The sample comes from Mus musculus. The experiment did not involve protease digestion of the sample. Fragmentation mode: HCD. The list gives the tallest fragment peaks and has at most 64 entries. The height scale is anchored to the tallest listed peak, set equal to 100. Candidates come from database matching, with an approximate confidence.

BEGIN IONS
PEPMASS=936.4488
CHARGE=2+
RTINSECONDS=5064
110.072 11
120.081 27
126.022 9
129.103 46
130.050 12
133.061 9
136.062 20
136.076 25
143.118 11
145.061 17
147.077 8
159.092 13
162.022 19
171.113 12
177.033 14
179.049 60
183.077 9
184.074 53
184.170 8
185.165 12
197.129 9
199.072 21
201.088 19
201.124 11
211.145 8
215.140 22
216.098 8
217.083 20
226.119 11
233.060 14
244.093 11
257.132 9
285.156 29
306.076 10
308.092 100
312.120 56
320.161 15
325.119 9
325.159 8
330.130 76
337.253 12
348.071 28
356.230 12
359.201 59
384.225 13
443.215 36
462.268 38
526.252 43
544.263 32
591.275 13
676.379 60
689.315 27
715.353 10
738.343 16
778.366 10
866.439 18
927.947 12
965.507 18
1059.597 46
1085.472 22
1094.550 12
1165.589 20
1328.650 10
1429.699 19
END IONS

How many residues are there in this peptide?
16 residues in total.

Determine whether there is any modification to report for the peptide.
Yes, the peptide is modified: acetylation on the N-terminus.

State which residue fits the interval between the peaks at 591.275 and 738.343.
Here the gap is 147.068, a match for phenylalanine (F) with its residue mass of 147.068.

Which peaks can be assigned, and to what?
120.081: imm F
133.061: y1
136.076: imm Y
183.077: b2-H2O
201.088: b2
312.120: b3-H2O
330.130: b3
443.215: b4
526.252: b5-H2O
544.263: b5
591.275: y5
689.315: b6-H2O
715.353: y12^2
738.343: y6
778.366: b7
866.439: y7
927.947: precursor-NH3^2
965.507: y8
1094.550: y9
1165.589: y10
1328.650: y11
1429.699: y12

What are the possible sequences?
[+42.0106]-ASEITYAEVKFKNESN
Conf.: probable